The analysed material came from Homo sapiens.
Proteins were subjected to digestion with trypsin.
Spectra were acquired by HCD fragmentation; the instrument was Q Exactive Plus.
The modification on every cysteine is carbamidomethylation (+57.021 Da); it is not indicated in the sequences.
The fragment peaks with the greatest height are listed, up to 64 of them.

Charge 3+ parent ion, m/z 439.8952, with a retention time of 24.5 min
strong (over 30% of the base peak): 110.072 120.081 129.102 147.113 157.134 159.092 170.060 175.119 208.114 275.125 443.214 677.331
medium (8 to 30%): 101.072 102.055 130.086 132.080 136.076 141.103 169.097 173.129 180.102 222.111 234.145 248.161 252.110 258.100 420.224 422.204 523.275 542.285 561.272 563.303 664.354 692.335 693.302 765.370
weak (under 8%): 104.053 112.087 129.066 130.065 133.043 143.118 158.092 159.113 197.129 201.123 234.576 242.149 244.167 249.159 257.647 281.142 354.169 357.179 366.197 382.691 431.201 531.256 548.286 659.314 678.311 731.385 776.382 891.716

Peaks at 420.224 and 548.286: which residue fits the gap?
The distance between the peaks is 128.062, which fits the residue mass of glutamine (Q), 128.059.

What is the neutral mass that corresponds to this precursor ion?
Take the m/z, subtract 1.00728, multiply what remains by 3, and you get 1316.664 Da.

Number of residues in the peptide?
11 amino acid residues.

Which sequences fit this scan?
HHPAVVEQWSK [confident, 99%]

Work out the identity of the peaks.
b2 275.13, Imm-H 110.07, y1-18 129.10, y1 147.11, y5 677.33, Imm-W 159.09, b4 443.21, y1-17 130.09, y2 234.15, b5 542.29, b4^2 222.11, Imm-Q 101.07, y3 420.22, Imm-E 102.06, y4 548.29, y5-18 659.31, y6 776.38, y4-17 531.26, b3-18 354.17, internal-VEQ 357.18

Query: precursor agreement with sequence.
theoretical_mz=439.8948; error=+0.9 ppm.

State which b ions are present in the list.
b2, b4 and b5.

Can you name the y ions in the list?
y1, y2, y3, y4, y5 and y6.

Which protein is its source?
Ral GTPase-activating protein subunit beta (RALGAPB, Q86X10), residues 229 to 239.